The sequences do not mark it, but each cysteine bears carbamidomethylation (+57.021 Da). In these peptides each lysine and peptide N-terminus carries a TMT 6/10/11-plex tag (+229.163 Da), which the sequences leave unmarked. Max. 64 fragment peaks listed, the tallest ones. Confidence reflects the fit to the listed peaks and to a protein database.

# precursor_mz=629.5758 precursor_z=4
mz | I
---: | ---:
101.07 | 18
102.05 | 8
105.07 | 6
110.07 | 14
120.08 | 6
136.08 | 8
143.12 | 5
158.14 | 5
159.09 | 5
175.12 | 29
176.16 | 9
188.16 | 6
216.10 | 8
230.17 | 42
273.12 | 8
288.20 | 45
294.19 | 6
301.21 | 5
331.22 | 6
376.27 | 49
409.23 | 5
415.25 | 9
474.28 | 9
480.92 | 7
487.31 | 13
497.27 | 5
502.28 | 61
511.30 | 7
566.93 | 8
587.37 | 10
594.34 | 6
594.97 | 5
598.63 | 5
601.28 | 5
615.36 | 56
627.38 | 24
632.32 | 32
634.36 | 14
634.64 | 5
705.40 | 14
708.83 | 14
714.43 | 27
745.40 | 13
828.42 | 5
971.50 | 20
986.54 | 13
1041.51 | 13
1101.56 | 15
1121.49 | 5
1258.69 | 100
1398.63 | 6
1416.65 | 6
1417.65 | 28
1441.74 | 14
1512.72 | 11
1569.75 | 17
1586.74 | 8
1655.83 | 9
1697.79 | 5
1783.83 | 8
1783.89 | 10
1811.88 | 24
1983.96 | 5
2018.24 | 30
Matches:
* ANSLVSQGIPYDGLQAEEK plus a potassium ion in place of a proton (+37.956 Da), site not determined, high, 90%
Measured neutral mass: 2514.274 Da
Annotated peaks: Q immonium 101.07; E immonium 102.05; Y immonium 136.08; tag ion 230.17; internal-SQG 273.12; b1 301.21; y1 376.27; b2 415.25; a3 474.28; y2-H2O 487.31; b3 502.28; a4 587.37; b4 615.36; y3 634.36; y4 705.40; y10 2+ 708.83; b5 714.43; b8 986.54; y10 1416.65; b12 1512.72; b13 1569.75; y13-NH3 1697.79; y14-H2O 1783.83

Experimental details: Sample: Nematostella vectensis. Cleaved with trypsin. Acquisition was done on Q Exactive.